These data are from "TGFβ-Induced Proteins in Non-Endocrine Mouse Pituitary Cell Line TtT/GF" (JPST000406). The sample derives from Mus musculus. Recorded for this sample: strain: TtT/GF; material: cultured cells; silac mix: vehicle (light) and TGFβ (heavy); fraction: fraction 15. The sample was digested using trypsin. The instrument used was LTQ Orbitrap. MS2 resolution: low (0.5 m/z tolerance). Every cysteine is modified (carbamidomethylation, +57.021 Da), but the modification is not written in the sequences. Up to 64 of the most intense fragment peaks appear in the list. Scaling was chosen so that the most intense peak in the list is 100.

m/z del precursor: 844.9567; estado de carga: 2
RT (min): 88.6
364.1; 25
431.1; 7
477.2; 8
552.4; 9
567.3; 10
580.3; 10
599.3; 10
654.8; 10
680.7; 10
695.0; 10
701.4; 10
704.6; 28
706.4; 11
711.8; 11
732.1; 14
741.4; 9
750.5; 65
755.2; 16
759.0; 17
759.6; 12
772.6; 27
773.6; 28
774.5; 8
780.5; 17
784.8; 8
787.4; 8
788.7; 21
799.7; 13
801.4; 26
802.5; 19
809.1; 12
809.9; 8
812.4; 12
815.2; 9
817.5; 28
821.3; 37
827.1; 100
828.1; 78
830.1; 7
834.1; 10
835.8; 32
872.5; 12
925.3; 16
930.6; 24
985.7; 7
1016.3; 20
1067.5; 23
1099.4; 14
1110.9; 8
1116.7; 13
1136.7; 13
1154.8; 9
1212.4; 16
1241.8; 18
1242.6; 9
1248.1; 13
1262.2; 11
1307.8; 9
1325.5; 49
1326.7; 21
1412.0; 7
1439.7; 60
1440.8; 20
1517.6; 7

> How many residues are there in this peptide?
15 residues long.

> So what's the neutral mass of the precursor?
By the relation M = (m/z − 1.00728) × 2, M is 1687.899 Da.

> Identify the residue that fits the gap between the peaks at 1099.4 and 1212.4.
The residue matching the gap of 113.0 is leucine or isoleucine (L/I), residue mass 113.1.

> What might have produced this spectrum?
{"GDQFSSHLINLLNPK[+6.0201]": "99%"}

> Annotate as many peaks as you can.
364.1 → y3
477.2 → y4
817.5 → y7
930.6 → y8
1067.5 → y9
1154.8 → y10
1241.8 → y11
695.0 → y12 2+
872.5 → b8
985.7 → b9
1099.4 → b10
1212.4 → b11
1325.5 → b12
1439.7 → b13
1136.7 → y10-H2O
431.1 → b4-NH3
835.8 → prec-H2O 2+
1242.6 → y11 isotope
1440.8 → b13 isotope

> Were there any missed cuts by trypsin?
No missed cleavages.

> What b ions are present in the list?
b8, b9, b10, b11, b12 and b13.